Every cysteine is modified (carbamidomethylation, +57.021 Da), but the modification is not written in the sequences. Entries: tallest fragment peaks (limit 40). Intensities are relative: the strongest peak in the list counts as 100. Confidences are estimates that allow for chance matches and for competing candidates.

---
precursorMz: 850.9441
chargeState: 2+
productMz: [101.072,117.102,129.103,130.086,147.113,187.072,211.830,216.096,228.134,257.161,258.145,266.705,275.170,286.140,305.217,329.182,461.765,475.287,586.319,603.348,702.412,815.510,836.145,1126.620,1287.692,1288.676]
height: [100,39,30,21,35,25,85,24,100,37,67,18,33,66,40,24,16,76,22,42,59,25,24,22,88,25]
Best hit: ADVQGSQEALVQSLQK - almost certain
Precursor mass error: -0.3 ppm
Share of listed intensity explained: 76%
Backbone bonds with an ion: 9 of 15
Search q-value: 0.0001
Source protein: Translation initiation factor IF-2 (infB, Q0K9B9)
Location: 768-783
Organism: Cupriavidus necator
Precursor neutral mass: 1699.874 Da
Annotation:
101.072	imm Q
129.103	y1-H2O
130.086	y1-NH3
147.113	y1
187.072	b2
228.134	internal VQ
257.161	y2-H2O
258.145	a3
275.170	y2
286.140	b3
329.182	internal QSL
475.287	y4
586.319	y5-NH3
603.348	y5
702.412	y6
815.510	y7
1126.620	y10-NH3
1287.692	y12

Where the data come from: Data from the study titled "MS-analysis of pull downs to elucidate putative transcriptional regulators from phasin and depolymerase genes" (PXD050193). Species sampled: Cupriavidus necator H16. Conditions of this sample: strain: Re2058/pCB113 (derived from H16); material: promoter pull-down eluate from crude protein extract; medium: mineral salts medium with canola oil and urea; treatment: promoter DNA pull-down. The sample was digested using trypsin. Measurements were performed with Q Exactive HF as the instrument. Note that fragments of known charge are reported as if singly charged.